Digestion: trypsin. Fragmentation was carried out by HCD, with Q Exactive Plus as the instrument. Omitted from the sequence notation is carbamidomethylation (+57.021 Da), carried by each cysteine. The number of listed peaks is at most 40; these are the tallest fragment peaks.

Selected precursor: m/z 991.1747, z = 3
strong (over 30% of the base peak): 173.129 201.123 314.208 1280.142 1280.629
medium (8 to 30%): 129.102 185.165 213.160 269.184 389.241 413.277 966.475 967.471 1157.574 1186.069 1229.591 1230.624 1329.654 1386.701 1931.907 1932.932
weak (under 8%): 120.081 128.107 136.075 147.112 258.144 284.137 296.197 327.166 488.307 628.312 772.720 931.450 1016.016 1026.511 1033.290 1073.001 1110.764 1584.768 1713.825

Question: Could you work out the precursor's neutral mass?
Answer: 2970.502 Da. Working: subtract the proton mass 1.00728 from the m/z, then multiply by 3.

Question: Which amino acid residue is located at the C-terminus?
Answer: Lysine, symbol K.

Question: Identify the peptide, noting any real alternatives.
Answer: SIIVTSGPWVAFEQSNFRGEMFVLEK (high, 99%)

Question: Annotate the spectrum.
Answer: Imm-F 120.081; y1-H2O 129.102; y1 147.112; a2 173.129; internal-IV-CO 185.165; b2 201.123; internal-IV 213.160; y2-H2O 258.144; internal-PW 284.137; b3-H2O 296.197; b3 314.208; y3 389.241; b4 413.277; y4 488.307; y16++ 966.475; y17++ 1016.016; y19++ 1157.574; y20++ 1186.069; y21++ 1229.591; y22++ 1280.142; y23++ 1329.654; y13 1584.768; y14 1713.825; y16 1931.907

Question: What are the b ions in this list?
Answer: b2, b3 and b4.

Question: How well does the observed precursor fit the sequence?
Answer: A theoretical m/z of 991.1723 puts the error at +2.5 ppm.